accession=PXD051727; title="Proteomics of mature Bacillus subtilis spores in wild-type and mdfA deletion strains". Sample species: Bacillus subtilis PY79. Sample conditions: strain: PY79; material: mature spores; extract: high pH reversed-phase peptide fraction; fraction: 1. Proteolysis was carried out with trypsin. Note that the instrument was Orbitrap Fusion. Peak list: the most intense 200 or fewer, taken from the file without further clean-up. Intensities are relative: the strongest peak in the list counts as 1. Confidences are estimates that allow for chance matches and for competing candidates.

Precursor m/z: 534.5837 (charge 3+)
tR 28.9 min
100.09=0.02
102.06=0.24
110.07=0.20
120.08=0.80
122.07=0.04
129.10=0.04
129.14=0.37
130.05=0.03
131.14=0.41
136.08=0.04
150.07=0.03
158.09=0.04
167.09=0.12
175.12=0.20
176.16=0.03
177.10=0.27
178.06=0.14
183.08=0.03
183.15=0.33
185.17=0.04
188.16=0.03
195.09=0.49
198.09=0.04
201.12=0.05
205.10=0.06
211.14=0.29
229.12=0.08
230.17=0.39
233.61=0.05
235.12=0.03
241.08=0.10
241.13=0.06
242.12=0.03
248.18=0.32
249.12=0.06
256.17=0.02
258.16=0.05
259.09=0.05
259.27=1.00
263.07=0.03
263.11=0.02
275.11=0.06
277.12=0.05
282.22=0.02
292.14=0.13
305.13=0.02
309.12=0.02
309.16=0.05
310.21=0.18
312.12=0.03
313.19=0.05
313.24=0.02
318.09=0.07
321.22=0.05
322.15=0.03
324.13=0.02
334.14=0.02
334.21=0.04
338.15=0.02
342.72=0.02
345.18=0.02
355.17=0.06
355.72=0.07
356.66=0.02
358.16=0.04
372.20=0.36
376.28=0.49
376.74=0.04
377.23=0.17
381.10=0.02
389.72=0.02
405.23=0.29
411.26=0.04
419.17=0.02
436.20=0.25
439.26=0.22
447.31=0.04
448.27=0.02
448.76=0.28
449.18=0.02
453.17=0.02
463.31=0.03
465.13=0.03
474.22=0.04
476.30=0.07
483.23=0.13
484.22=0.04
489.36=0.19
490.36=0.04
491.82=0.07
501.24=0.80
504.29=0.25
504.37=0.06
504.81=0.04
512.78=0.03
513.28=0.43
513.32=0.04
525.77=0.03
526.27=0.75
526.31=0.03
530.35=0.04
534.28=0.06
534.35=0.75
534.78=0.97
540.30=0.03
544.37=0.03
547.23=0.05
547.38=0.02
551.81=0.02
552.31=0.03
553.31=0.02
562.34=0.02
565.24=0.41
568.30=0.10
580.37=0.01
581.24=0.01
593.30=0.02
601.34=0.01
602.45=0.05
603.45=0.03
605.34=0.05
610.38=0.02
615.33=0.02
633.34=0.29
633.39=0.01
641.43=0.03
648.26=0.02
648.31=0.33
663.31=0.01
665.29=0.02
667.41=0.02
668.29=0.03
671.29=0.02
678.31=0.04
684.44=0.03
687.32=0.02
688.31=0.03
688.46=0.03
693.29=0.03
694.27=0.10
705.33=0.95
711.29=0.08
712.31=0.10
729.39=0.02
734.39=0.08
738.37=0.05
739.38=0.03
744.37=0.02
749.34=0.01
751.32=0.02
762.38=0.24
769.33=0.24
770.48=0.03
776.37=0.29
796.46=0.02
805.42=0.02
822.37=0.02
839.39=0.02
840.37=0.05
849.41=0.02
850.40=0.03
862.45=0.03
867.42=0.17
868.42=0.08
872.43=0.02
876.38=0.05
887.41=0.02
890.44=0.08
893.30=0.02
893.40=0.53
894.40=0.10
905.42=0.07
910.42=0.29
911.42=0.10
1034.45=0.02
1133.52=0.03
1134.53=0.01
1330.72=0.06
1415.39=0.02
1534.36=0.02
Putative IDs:
1) GHPIVEEAGFENM[+15.9949]R 99%
Precursor mass error: -0.7 ppm; Backbone bonds with an ion: 12 of 13; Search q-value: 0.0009; Source protein: NADH dehydrogenase-like protein YumB (yumB, O05267); Precursor neutral mass: 1600.729 Da
Fragment ions: 705.33 = y6-CH4SO, 501.24 = y4-CH4SO, 120.08 = immonium F, 195.09 = b2, 131.14 = reporter, 565.24 = y4, 129.14 = reporter, 372.20 = y3-CH4SO, 648.31 = y5-CH4SO, 776.37 = y7-CH4SO, 405.23 = b4, 633.34 = b6, 436.20 = y3, 504.29 = b5, 102.06 = immonium E, 769.33 = y6, 762.38 = b7, 439.26 = int. PIVE, 175.12 = y1, 110.07 = immonium H, 310.21 = int. PIV, 377.23 = a4, 292.14 = b3, 167.09 = a2, 568.30 = int. PIVEE, 712.31 = y5, 890.44 = b9, 734.39 = a7, 905.42 = y8-CH4SO, 476.30 = a5, 547.23 = y4-H2O, 840.37 = y7, 605.34 = a6, 258.16 = y2-CH4SO, 158.09 = y1-NH3, 358.16 = int. VEE, 322.15 = y2, 862.45 = a9, 1133.52 = y10-CH4SO, 751.32 = y6-H2O, 356.66 = y5^2, 334.14 = int. GFE, 872.43 = b9-H2O, 419.17 = y3-NH3, 305.13 = y2-NH3, 615.33 = b6-H2O, 744.37 = b7-H2O, 1134.53 = y10-CH4SO iso1